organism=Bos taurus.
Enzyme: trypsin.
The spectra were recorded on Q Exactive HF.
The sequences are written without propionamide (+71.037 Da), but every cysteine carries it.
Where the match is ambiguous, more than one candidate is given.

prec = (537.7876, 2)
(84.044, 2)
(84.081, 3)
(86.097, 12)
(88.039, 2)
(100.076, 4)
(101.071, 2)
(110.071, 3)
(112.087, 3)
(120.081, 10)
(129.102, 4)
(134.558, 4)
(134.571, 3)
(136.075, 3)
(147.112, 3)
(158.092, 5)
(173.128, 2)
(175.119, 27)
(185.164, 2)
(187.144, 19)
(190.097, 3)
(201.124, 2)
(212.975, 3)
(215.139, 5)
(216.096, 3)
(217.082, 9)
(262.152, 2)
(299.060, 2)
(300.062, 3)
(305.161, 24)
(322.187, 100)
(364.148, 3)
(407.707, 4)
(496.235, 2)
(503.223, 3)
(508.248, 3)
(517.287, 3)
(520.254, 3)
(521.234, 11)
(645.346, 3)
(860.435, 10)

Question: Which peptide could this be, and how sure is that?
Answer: TLSQQGWVR (very likely, 95%)

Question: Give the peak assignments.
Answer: immonium Q-NH3 84.044 | immonium L/I 86.097 | immonium Q 101.071 | immonium R-NH3 112.087 | y1-NH3+ 158.092 | y1+ 175.119 | a2+ 187.144 | b2+ 215.139 | y4+ 517.287 | y5+ 645.346 | y7+ 860.435

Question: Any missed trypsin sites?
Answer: Zero missed sites.